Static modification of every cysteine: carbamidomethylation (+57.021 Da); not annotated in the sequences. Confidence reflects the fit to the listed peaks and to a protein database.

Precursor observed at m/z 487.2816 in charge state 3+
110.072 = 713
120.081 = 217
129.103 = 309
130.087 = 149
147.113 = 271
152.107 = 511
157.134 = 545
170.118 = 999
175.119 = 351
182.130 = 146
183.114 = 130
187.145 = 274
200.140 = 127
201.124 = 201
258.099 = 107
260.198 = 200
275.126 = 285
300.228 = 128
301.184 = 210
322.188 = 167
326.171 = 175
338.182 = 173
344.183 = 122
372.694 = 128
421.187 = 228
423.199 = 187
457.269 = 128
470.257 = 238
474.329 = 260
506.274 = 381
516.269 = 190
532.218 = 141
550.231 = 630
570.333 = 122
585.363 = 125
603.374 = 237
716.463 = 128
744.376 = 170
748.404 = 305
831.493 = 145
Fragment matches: y1 147.113, y2 260.198, y3 474.329, y4 603.374, y5 716.463, y6 831.493, b3 322.188, b5 516.269, b7 744.376, b7++ 372.694, y1-H2O 129.103, y1-NH3 130.087, y4-H2O 585.363, a2 157.134, int HGID 423.199, int LEK[hydroxyisobutyryl] 457.269, immonium H 110.072
Likeliest peptide: ALHHGIDLEK[hydroxyisobutyryl]IK, 90%
Calculated mass: 1458.8195 Da | Precursor mass error: +2.4 ppm | Explained intensity: 39% | Cleavages seen: 8 of 11 | Taxon: Mus musculus | Residues whose order the peaks leave open: A1-H3, H4-G5

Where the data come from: Sampled organism(s): Mus musculus. The study examines how lactate accumulating during the ischemia stage of ischemic stroke affects brain injury through protein lysine lactylation. Label-free proteome and lactylproteome profiling compared mouse ischemic cortex from sham mice, mice after 6 h ischemia, and mice after 1.5 h ischemia plus 24 h reperfusion, with three replicates per group. Brain tissue lysed in 8 M urea, reduced, alkylated, trypsin digested; lactylpeptides enriched with pan anti-lactyllysine antibody beads; nanoLC (EASY-nLC 1000, 15 cm C18) on Q Exactive Plus, DDA top 12. Protease: trypsin. The fragmentation method was HCD, and the measurements were made on Q Exactive Plus.